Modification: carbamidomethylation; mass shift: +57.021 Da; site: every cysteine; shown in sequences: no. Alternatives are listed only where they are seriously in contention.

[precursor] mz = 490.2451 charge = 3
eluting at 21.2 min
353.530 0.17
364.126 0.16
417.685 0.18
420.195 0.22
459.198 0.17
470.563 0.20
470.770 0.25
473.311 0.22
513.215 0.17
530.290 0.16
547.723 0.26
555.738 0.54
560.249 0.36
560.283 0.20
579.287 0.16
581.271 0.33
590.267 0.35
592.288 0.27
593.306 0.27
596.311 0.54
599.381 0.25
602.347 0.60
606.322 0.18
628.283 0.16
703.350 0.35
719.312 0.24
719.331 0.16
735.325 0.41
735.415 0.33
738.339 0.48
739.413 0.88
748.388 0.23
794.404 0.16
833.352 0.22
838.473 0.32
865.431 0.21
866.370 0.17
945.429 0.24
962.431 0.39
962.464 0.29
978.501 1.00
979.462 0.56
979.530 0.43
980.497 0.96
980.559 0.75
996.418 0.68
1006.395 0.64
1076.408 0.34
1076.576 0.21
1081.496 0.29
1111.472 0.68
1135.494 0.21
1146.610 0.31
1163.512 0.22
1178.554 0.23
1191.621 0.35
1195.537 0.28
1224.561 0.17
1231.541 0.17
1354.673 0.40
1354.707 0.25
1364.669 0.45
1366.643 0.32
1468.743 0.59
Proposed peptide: NYDHTVHENLVK
Assignment confidence: almost certain, 99%
Elemental formula: C64H97N19O21 | Calculated monoisotopic mass: 1467.7106 Da | Precursor error: +1.9 ppm | Matched intensity: 22% | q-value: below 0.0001 | Protein: GAPS4 PD-(D/E)XK nuclease domain-containing protein (D1632_05490, A0A3M7LCG1) | Residues: 274-285 | Species: Chryseobacterium nematophagum | Neutral mass: 1467.713 Da
Matched peaks: y4 (473.311), y5 (602.347), y6 (739.413), y7 (838.473), y9 (1076.576), y10 (1191.621), y10++ (596.311), y11 (1354.673), b8 (996.418), b9++ (555.738), y9-NH3++ (530.290)

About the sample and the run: Organism(s): Chryseobacterium nematophagum. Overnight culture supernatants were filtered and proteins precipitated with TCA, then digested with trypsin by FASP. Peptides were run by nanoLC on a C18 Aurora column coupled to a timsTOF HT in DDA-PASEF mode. Experimental condition: material: culture supernatant (secreted proteins); time: overnight culture; extract: TCA precipitation. The protease used was trypsin. Analysis was carried out on timsTOF HT.